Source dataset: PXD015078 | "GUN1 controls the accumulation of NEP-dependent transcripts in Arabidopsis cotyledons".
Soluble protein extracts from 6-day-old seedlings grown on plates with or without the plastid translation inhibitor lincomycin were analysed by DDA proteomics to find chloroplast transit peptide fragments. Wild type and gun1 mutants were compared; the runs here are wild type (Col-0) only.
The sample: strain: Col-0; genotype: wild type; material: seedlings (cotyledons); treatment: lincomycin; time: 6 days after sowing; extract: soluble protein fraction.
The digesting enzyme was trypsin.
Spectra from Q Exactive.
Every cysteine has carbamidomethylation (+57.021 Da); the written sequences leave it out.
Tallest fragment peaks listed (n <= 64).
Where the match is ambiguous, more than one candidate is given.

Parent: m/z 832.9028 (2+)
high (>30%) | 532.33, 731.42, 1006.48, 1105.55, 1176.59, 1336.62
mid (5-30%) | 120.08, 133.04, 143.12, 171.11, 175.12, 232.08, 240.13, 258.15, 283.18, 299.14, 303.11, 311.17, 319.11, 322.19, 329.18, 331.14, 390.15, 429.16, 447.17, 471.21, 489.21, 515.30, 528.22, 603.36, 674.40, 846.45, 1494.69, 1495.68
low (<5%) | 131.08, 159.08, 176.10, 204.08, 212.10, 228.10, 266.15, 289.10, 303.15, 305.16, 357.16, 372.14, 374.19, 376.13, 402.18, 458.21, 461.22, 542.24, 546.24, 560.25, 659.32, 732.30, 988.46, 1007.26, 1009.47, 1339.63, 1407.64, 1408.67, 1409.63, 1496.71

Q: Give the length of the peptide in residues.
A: Its length is 16 residues.

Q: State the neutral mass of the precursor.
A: Neutral mass: 1663.791 Da; formula: (m/z − 1.00728) × 2.

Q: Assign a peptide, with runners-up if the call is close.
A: GISACAVCDGAAPIFR
Estimated confidence: 99%

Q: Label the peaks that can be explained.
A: 1006.48 [y(9)], 731.42 [y(7)], 532.33 [y(4)], 1105.55 [y(10)], 1176.59 [y(11)], 1336.62 [y(12)], 846.45 [y(8)], 143.12 [a(2)], 240.13 [b(3)-H2O], 603.36 [y(5)], 311.17 [b(4)-H2O], 171.11 [b(2)], 232.08 [internal AC], 258.15 [b(3)], 175.12 [y(1)], 133.04 [C(cam) immonium], 331.14 [internal CAV], 390.15 [internal SACA], 319.11 [internal SAC], 322.19 [y(2)], 489.21 [b(5)], 515.30 [y(4)-NH3], 303.11 [internal ACA], 1494.69 [y(14)], 674.40 [y(6)], 471.21 [b(5)-H2O], 120.08 [F immonium], 329.18 [b(4)], 461.22 [a(5)], 560.25 [b(6)], 305.16 [y(2)-NH3], 159.08 [internal SA], 659.32 [b(7)], 131.08 [internal SA-CO], 204.08 [internal AC-CO], 402.18 [internal ACAV], 542.24 [b(6)-H2O]

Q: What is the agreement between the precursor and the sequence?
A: We calculate m/z 832.8978, so the error is +6.0 ppm.